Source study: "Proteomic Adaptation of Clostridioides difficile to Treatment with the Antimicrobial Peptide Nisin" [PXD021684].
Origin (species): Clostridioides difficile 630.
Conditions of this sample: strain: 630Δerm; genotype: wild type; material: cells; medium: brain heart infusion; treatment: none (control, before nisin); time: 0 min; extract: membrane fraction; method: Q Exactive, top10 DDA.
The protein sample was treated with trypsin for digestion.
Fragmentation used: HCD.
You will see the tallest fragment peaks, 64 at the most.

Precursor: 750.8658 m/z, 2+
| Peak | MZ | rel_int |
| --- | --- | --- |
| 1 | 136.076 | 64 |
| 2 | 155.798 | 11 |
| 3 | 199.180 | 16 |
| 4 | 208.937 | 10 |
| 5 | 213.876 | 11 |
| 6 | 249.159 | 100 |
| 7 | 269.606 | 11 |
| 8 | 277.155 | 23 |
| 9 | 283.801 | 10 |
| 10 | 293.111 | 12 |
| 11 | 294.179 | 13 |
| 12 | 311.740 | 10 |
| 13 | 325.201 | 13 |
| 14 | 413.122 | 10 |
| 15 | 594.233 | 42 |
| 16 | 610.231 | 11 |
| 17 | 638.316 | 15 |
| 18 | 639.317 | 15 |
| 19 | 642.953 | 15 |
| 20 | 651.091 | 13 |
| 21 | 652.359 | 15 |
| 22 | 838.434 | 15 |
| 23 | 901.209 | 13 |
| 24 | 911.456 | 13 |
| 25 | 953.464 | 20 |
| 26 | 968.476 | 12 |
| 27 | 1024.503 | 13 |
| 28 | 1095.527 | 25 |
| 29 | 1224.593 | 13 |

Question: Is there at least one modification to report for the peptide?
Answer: No modification to report.

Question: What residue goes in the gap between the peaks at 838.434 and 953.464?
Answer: They sit 115.030 apart, and that matches aspartate (D) (residue mass 115.027).

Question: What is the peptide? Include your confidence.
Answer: LYEAADSLGASEFK (0.99)

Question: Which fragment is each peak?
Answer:
249.16: a2
136.08: immonium Y
1095.53: y11
277.16: b2
953.46: y9
838.43: y8
638.32: y6
1024.50: y10
294.18: y2
1224.59: y12